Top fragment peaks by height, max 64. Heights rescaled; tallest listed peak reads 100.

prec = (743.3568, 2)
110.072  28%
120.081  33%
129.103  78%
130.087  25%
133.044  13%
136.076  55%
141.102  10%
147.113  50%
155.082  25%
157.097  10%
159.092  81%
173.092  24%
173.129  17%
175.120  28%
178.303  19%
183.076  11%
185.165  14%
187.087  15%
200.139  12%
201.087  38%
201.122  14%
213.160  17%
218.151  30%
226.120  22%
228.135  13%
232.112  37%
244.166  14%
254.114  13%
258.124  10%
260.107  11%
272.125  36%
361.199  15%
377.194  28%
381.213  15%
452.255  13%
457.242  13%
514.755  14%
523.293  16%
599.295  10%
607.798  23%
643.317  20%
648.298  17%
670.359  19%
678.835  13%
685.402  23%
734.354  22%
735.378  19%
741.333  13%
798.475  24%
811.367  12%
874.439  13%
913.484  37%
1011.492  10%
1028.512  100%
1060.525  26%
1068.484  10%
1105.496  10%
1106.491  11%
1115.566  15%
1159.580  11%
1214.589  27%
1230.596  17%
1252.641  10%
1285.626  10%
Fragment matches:
m/z 120.081: imm(F)
m/z 129.103: y1-18
m/z 130.087: y1-17
m/z 136.076: imm(Y)
m/z 147.113: y1
m/z 159.092: imm(W)
m/z 173.092: a2
m/z 183.076: b2-18
m/z 200.139: y2-18
m/z 201.087: b2
m/z 201.122: y2-17
m/z 218.151: y2
m/z 254.114: b3-18
m/z 258.124: internal AW
m/z 272.125: b3
m/z 381.213: y3
m/z 452.255: y4
m/z 457.242: y8^2+
m/z 514.755: y9^2+
m/z 523.293: y5
m/z 607.798: y10^2+
m/z 643.317: y11^2+
m/z 670.359: y6
m/z 678.835: y12^2+
m/z 734.354: precursor-18^2+
m/z 913.484: y8
m/z 1011.492: y9-17
m/z 1028.512: y9
m/z 1105.496: b10
m/z 1106.491: b10 iso1
m/z 1214.589: y10
m/z 1285.626: y11
Assignment: EAAWN(deam)DKFAAYAK, near certain
Modified residues: deamidation on N5 | Elemental formula: C69H96N16O21 | Calculated monoisotopic mass: 1484.6936 Da | Mass error: +3.7 ppm | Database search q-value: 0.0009 | Stretches of unproven order: D6-K7

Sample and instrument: Digested with trypsin. The measurements used Orbitrap Fusion Lumos as the mass spectrometer and HCD for fragmentation.